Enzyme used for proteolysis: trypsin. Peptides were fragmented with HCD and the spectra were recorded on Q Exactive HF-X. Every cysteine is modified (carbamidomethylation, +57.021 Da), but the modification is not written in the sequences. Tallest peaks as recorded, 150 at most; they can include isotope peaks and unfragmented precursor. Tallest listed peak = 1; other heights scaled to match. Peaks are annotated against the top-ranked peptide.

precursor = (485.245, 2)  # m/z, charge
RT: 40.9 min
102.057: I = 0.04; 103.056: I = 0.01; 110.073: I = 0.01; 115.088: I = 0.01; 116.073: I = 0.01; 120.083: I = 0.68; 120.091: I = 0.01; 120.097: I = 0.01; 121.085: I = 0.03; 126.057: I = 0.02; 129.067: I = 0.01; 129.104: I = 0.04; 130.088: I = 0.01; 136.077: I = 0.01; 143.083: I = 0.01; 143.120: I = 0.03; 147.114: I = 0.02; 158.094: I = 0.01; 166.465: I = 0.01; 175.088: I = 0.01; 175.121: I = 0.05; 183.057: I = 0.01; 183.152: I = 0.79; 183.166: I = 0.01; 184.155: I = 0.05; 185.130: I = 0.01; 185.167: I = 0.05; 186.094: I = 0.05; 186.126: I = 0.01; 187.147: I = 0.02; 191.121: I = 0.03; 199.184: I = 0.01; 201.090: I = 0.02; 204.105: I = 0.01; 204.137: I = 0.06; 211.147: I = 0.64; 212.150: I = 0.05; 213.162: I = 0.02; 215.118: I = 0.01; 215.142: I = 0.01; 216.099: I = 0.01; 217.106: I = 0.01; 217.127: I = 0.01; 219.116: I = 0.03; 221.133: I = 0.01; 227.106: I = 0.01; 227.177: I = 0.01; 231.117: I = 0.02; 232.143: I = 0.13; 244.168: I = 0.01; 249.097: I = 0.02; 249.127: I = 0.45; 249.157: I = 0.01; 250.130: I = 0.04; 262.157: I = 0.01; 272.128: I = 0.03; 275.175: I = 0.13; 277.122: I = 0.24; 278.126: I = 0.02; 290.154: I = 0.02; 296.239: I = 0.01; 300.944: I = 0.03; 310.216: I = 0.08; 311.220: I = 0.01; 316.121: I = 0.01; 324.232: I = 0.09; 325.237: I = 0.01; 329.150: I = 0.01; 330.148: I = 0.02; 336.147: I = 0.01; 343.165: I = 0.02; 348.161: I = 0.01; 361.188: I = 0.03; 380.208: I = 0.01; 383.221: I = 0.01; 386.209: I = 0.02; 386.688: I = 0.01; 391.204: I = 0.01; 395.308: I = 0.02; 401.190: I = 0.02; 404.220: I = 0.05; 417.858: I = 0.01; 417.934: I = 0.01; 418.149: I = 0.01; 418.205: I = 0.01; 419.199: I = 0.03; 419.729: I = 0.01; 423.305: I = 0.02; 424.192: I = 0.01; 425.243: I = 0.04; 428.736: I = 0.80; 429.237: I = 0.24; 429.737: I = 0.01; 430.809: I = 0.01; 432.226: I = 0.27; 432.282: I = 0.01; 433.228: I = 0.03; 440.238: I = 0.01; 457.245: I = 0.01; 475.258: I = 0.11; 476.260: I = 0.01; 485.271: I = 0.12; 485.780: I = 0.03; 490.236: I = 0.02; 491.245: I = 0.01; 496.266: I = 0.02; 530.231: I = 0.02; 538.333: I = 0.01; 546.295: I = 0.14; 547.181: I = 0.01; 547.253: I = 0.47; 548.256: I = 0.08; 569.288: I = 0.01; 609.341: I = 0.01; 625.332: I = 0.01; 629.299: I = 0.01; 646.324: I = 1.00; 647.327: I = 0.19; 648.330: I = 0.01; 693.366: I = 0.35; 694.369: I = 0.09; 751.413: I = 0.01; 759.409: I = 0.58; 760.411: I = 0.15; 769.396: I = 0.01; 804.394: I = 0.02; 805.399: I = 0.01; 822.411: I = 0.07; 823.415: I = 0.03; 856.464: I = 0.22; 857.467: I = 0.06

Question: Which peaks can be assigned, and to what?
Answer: 102.057 (imm. E); 120.083 (imm. F); 121.085 (imm. F 13C); 129.104 (y1-H2O); 130.088 (y1-NH3); 147.114 (y1); 186.126 (y2-H2O); 204.137 (y2); 249.127 (a2); 250.130 (a2 13C); 272.128 (internal-AAE); 275.175 (y3); 277.122 (b2); 278.126 (b2 13C); 290.154 (internal-FAA); 329.150 (internal-AEAG); 330.148 (internal-EFA-H2O); 343.165 (internal-AAEA); 348.161 (internal-EFA); 386.209 (y4-H2O); 404.220 (y4); 419.199 (internal-EFAA); 424.192 (b3); 457.245 (y5-H2O); 475.258 (y5); 476.260 (y5 13C); 546.295 (y6); 693.366 (y7); 694.369 (y7 13C); 804.394 (y8-H2O); 805.399 (y8-H2O 13C); 822.411 (y8); 823.415 (y8 13C)

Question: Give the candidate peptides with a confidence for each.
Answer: FEFAAEAGK (prob. 99%)
Probably mixed in: LPIVDAEGR (2+), giving 175.121 (y1); 211.147 (b2); 232.143 (y2); 324.232 (b3); 361.188 (y3); 423.305 (b4); 432.226 (y4); 538.333 (b5); 547.253 (y5); 646.324 (y6); 759.409 (y7); 856.464 (y8)